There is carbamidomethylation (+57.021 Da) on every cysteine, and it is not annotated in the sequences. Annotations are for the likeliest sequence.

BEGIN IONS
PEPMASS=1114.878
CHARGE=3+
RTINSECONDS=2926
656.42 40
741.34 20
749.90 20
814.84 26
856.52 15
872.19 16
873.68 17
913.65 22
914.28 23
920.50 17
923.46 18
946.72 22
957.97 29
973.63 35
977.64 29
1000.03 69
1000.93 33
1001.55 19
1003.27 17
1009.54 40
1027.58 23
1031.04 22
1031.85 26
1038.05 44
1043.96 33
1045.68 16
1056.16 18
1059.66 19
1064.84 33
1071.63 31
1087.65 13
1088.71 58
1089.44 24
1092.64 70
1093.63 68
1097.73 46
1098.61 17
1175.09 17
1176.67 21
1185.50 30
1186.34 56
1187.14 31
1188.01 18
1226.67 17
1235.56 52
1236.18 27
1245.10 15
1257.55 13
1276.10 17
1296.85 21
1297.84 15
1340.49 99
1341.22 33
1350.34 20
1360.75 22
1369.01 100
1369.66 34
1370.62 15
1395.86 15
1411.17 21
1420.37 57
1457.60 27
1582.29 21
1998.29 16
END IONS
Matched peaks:
* 1088.71 = y9+
* 872.19 = y15++
* 1998.29 = y18+ +PGT
* 1092.64 = y20++ +GE
* 1185.50 = y21++ +W
* 1340.49 = y24++ +PIV
* 1369.01 = y25++ +G
* 946.72 = y26+++ +T
* 1043.96 = y28+++ +YQ
* 973.63 = b9+
* 1176.67 = y21-H2O++
* 856.52 = b8-H2O+
* 1045.68 = b20-H2O++
* 1235.56 = y10+ or y22++
Peptide: VDYQTGPIVWGEPGTNGQHAFYQLIHQ(deam)GTK
Confidence: very low
Next best: VDYQTGPIVWGEPGTNGQHAFYQ(deam)LIHQGTK (very low); VDYQTGPIVWGEPGTN(deam)GQHAFYQLIHQGTK (very low); VDYQTGPIVWGEPGTNGQ(deam)HAFYQLIHQGTK (very low)
Same sequence; the site is what is uncertain.
Protein: Glucose-6-phosphate isomerase (Gpi, Q6P6V0)
Species: Rattus norvegicus
Observed mass: 3341.612 Da

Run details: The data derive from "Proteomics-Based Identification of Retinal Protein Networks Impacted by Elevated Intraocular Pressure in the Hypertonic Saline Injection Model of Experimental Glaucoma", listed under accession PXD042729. The sample derives from Rattus norvegicus. Experimental condition: strain: Brown Norway; material: retina; health: ocular hypertension; treatment: hypertonic saline episcleral vein injection; time: 3 weeks after ocular hypertension. The peptides result from digestion with trypsin. Data acquired on LTQ Orbitrap Velos. The fragment scans are low resolution (about ±0.5 m/z).